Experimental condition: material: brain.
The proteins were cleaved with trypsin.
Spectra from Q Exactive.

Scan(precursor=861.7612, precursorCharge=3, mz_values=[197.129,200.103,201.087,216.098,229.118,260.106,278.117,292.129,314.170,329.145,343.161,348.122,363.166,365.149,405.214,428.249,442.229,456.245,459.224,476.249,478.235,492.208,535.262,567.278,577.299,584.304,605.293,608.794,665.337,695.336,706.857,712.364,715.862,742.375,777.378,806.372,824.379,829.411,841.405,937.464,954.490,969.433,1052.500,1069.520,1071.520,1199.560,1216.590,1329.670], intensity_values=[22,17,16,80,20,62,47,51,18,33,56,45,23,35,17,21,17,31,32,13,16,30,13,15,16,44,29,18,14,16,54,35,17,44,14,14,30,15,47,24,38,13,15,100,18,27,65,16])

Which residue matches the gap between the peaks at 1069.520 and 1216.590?
It works out to 147.070, which fits phenylalanine (F) (residue mass 147.068).

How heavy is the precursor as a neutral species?
Subtract 1.00728 from the m/z and multiply the result by 3: 2582.262 Da.

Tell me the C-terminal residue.
Methionine, written M.

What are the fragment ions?
200.103 internal QA; 201.087 internal AE; 216.098 internal SQ; 229.118 b2; 260.106 y2-H2O; 278.117 y2; 292.129 internal YQ; 314.170 internal AEL; 329.145 internal QAE; 343.161 b3; 348.122 y3-NH3; 363.166 internal YQA; 365.149 y3; 405.214 internal LYQ; 428.249 a4; 442.229 internal QAEL; 456.245 b4; 476.249 internal ALYQ; 478.235 y4; 492.208 internal YQAE; 567.278 b5-NH3; 584.304 b5; 695.336 b6-NH3; 712.364 b6; 806.372 y7; 824.379 b7-NH3; 841.405 b7; 937.464 b8-NH3; 954.490 b8; 969.433 y8; 1069.520 b9; 1199.560 b10-NH3; 1216.590 b10; 1329.670 b11

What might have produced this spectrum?
LDNLQQEIDFLTALYQAELSQM
Conf.: very strong

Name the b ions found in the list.
b2, b3, b4, b5, b6, b7, b8, b9, b10 and b11.

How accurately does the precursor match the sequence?
Theoretical m/z = 861.7597, thus error = +1.7 ppm.

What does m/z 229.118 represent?
It is b2 at m/z 229.118: the first 2 residues (LD), charge 1+.